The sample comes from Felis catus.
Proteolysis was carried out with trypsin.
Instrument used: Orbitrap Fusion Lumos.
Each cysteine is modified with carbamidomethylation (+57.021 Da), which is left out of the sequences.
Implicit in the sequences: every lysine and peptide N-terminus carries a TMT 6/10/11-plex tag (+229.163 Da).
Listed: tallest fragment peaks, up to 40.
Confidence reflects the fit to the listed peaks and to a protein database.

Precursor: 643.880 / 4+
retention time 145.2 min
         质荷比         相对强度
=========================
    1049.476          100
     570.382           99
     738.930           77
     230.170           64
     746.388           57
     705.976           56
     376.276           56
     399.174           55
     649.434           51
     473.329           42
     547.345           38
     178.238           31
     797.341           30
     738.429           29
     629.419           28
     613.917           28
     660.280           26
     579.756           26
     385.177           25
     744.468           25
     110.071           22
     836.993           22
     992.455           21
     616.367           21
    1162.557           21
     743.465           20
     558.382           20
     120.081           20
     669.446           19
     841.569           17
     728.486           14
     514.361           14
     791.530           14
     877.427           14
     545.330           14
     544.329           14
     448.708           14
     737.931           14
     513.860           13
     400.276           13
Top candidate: SLNSDMDGILASLKVPPK
Assignment confidence: 99%
Lower-ranked matches: none in contention
PTMs: only the fixed ones
Chemical formula: C106[13C]12H201N24[15N]3O33S
Explained intensity: 56%
Cleavages seen: 13 of 17
Observed mass: 2571.491 Da
Annotation:
230.170	whole tag
376.276	y1
473.329	y2
513.860	y5^2
514.361	y5^2 isotope
544.329	b3
558.382	internal-SLK
570.382	y3
613.917	y7^2
629.419	internal-ASLK
649.434	y8^2
669.446	y4
705.976	y9^2
746.388	b5
877.427	b6
992.455	b7
1049.476	b8
1162.557	b9